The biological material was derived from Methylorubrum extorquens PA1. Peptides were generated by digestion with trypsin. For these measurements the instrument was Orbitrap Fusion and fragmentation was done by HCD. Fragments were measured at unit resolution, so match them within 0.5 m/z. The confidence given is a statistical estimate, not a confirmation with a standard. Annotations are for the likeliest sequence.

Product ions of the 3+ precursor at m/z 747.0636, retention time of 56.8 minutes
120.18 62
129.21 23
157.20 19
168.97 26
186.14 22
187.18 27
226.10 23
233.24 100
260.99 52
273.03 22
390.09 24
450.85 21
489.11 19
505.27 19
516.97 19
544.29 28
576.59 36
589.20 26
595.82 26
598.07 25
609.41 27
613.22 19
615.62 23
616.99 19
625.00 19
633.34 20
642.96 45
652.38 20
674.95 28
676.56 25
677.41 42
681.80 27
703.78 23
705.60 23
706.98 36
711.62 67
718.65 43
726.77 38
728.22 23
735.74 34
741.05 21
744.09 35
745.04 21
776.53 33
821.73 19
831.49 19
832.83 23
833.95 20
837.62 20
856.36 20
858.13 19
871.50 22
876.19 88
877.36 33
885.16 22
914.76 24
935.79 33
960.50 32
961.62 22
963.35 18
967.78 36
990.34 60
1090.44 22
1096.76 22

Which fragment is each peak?
390.09 y4+; 505.27 y5+; 677.41 y7+; 776.53 y8+; 544.29 y11++; 876.19 y17++; 990.34 y19++; 260.99 b2+; 832.83 b15++; 157.20 y1-H2O+; 871.50 y9-H2O+; 233.24 a2+; 576.59 y6+ or b10++; 120.18 Imm-F

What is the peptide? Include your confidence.
FLLDPTAKHEPTLVTADASGR
ID confidence: 98%
Lower-ranked matches: none

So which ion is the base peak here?
m/z 233.24 = a2+; the first 2 residues (FL), charge 1+, minus CO.

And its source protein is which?
Sugar phosphate isomerase/epimerase (KEC54_15115, A0AAX3WA49), residues 74 to 94; number of other genes with the same peptide: 2.